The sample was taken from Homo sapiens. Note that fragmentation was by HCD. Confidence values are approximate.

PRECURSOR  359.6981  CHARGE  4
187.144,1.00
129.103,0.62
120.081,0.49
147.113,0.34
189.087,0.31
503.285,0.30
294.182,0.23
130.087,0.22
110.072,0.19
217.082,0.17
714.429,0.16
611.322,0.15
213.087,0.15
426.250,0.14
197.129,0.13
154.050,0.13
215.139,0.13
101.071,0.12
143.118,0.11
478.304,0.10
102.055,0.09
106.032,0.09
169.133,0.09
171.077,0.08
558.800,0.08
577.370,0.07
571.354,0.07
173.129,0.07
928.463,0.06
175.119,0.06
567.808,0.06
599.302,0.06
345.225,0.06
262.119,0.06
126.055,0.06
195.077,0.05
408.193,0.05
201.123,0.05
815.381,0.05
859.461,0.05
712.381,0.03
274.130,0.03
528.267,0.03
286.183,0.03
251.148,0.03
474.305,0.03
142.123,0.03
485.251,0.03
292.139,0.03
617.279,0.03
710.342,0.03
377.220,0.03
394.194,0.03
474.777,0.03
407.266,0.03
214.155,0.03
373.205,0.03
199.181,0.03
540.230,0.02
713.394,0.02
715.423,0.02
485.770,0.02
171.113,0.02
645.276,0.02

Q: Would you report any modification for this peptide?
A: No, there is none to report.

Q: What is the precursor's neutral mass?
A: Take the m/z, subtract 1.00728, multiply what remains by 4, and you get 1434.763 Da.

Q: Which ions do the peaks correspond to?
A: {"y1 +K": 147.113, "y2 +F": 294.182, "y3 +L": 407.266, "y4 +A": 478.304, "y5 +V": 577.370, "y6 +H": 714.429, "y7^2+ +H": 426.250, "y8^2+ +P": 474.777, "y9^2+ +G": 503.285, "y10^2+ +E": 567.808, "y11^2+ +S": 611.322, "b2 +TL": 215.139, "y1-H2O": 129.103, "y1-NH3": 130.087, "y10-H2O^2+": 558.800, "b2-H2O": 197.129, "a2": 187.144, "internal-VA-CO": 143.118, "internal-VA": 171.113, "internal-LS-CO": 173.129, "internal-SE-CO": 189.087, "internal-LS": 201.123, "internal-SE": 217.082, "internal-GPH": 292.139, "imm(E)": 102.055, "imm(H)": 110.072, "imm(F)": 120.081}

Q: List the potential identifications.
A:
  TLSEGPHHVALFK, probability 0.99

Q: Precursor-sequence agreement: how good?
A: The mass error is +0.9 ppm, as the calculated m/z is 359.6978.

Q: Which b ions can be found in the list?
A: b2.